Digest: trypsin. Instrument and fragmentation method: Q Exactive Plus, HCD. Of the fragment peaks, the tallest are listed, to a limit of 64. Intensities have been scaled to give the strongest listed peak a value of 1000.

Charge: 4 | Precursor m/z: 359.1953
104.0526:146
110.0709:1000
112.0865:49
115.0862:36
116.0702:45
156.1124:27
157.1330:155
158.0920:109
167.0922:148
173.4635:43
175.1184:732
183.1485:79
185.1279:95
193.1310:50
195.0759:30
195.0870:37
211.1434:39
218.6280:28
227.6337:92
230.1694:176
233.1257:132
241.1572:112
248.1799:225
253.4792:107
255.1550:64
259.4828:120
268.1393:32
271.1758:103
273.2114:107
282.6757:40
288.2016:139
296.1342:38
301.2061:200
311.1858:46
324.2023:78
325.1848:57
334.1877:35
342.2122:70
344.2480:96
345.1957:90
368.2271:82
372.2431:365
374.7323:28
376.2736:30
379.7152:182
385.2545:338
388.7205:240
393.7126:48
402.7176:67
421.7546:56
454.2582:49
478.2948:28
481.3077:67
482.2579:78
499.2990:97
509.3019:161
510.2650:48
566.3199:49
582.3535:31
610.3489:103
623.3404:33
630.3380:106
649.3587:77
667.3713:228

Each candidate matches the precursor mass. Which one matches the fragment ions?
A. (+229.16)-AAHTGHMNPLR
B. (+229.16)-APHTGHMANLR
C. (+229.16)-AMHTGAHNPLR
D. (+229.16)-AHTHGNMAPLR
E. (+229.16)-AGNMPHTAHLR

Candidate A: (+229.16)-AAHTGHMNPLR. Matched b and y ions by option: 14 for A, 4 for B, 7 for C, 6 for D and 4 for E.

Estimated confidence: 99%
Annotation: 104.0526 imm. M, 110.0709 imm. H, 112.0865 imm. R-NH3, 158.0920 y1-NH3, 167.0922 internal GH-CO, 175.1184 y1, 183.1485 internal PL-CO, 193.1310 y3++, 195.0870 internal GH, 211.1434 internal PL, 230.1694 whole tag, 255.1550 b3++, 271.1758 y2-NH3, 273.2114 a1, 288.2016 y2, 296.1342 internal HTG, 301.2061 b1, 325.1848 b5-H2O++, 334.1877 b5++, 344.2480 a2, 368.2271 y3-NH3, 372.2431 b2, 385.2545 y3, 393.7126 b6-H2O++, 402.7176 b6++, 481.3077 a3, 499.2990 y4, 509.3019 b3, 582.3535 a4, 610.3489 b4, 630.3380 y5, 649.3587 b5-H2O, 667.3713 b5